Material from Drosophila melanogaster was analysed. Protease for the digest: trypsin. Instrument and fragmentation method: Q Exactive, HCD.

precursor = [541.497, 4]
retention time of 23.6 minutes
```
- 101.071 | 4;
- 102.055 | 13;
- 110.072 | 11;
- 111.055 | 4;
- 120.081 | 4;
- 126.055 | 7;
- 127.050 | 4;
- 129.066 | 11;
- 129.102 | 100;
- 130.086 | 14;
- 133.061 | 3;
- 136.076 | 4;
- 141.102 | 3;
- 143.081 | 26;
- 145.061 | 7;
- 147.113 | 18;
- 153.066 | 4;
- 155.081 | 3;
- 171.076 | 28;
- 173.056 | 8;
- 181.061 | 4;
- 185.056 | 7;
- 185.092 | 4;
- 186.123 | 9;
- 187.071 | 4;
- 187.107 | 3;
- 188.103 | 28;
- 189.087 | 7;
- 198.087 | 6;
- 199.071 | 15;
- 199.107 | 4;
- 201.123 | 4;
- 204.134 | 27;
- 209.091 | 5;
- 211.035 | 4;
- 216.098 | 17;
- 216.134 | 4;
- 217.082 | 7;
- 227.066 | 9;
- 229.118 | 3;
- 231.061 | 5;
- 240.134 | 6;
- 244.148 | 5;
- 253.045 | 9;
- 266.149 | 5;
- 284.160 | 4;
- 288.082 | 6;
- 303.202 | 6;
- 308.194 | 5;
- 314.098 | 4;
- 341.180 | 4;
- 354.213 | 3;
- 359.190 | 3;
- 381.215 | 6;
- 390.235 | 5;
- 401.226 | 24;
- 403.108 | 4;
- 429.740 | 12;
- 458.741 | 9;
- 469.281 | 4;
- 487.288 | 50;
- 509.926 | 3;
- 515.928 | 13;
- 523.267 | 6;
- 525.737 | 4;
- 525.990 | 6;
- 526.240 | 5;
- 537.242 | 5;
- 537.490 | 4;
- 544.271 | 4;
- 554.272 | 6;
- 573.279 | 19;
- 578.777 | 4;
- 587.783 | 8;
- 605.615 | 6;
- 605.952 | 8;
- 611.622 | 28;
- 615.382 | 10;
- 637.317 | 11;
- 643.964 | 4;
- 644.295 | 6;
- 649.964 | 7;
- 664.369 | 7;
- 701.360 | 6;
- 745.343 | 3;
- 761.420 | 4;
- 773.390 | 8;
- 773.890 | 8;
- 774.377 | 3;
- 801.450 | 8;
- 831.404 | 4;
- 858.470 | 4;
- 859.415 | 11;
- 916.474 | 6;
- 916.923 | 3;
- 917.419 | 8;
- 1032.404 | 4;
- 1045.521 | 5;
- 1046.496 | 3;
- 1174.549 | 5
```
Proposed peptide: NTDN[+0.9840]GDGSKVEEDGEKPSVGK (strong)
Formula: C86H139N25O40
Intensity explained: 69%
Bond coverage: 17 of 20
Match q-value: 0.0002
Precursor neutral mass: 2161.959 Da
Matched peaks:
* 102.055 = immonium E
* 127.050 = int(GS-H2O)
* 129.102 = y1-H2O
* 130.086 = y1-NH3
* 145.061 = int(GS)
* 147.113 = y1
* 173.056 = int(N[+0.9840]G)
* 185.092 = int(PS)
* 186.123 = y2-H2O
* 187.071 = int(GE)
* 187.107 = y2-NH3
* 188.103 = a2
* 189.087 = int(TD-CO)
* 198.087 = b2-H2O
* 199.071 = b2-NH3
* 201.123 = int(VE-CO)
* 204.134 = y2
* 216.098 = b2
* 216.134 = int(SK)
* 217.082 = int(TD)
* 229.118 = int(VE)
* 231.061 = int(DN[+0.9840])
* 244.148 = y5++
* 266.149 = int(PSV-H2O)
* 284.160 = int(PSV)
* 288.082 = int(DN[+0.9840]G)
* 303.202 = y3
* 308.194 = y6++
* 314.098 = b3-NH3
* 341.180 = int(PSVG)
* 390.235 = y4
* 401.226 = y8++
* 403.108 = int(DN[+0.9840]GD)
* 458.741 = y9++
* 469.281 = y5-H2O
* 487.288 = y5
* 515.928 = y15+++
* 537.242 = parent-NH3++++
* 537.490 = parent-NH3++++ isotope
* 554.272 = y16+++
* 573.279 = y17+++
* 578.777 = y11-H2O++
* 587.783 = y11++
* 611.622 = y18+++
* 615.382 = y6
* 637.317 = y12++
* 649.964 = y19+++
* 701.360 = y13++
* 773.390 = y15++
* 773.890 = y15++ isotope
* 801.450 = y8
* 859.415 = y17++
* 916.474 = y9
* 916.923 = y18++
* 1045.521 = y10
* 1174.549 = y11